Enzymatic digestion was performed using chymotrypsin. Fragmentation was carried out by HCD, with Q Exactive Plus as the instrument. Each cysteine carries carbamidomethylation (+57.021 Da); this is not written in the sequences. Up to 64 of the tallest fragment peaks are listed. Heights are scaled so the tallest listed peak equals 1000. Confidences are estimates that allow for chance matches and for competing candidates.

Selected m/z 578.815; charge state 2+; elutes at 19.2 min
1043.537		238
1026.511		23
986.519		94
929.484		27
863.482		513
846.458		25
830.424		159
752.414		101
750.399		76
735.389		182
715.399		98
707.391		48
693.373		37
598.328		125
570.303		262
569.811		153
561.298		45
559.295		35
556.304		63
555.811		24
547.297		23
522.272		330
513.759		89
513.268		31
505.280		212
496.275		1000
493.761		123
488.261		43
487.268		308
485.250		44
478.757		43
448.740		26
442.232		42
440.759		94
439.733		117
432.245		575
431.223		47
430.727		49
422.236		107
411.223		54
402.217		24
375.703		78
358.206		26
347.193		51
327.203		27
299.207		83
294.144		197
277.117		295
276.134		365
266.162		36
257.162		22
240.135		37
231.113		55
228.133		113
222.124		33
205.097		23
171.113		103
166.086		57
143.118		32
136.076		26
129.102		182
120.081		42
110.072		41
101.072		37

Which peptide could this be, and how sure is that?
{"LGGVDRHKQF": "confident, 99%"}

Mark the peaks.
Imm-Q at 101.072 | Imm-H at 110.072 | Imm-F at 120.081 | a2 at 143.118 | y1 at 166.086 | b2 at 171.113 | b3 at 228.133 | int(KQ) at 257.162 | int(HK) at 266.162 | y2-H2O at 276.134 | y2-NH3 at 277.117 | y2 at 294.144 | a4 at 299.207 | b4 at 327.203 | y5^2 at 358.206 | y3 at 422.236 | b8^2 at 432.245 | b5 at 442.232 | y8-NH3^2 at 485.250 | b9-H2O^2 at 487.268 | y8^2 at 493.761 | b9^2 at 496.275 | y9-H2O^2 at 513.268 | y9-NH3^2 at 513.759 | y9^2 at 522.272 | y4 at 559.295 | prec-H2O^2 at 569.811 | prec-NH3^2 at 570.303 | b6 at 598.328 | a7 at 707.391 | y5 at 715.399 | b7 at 735.389 | y6 at 830.424 | b8-NH3 at 846.458 | b8 at 863.482 | y8 at 986.519 | y9-NH3 at 1026.511 | y9 at 1043.537

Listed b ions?
b2, b3, b4, b5, b6, b7, b8 and b9.

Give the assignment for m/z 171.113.
The peak at m/z 171.113 belongs to b2, i.e. the first 2 residues (LG), charge 1+.

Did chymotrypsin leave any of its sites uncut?
No cut occurred after L1, so the count is 1.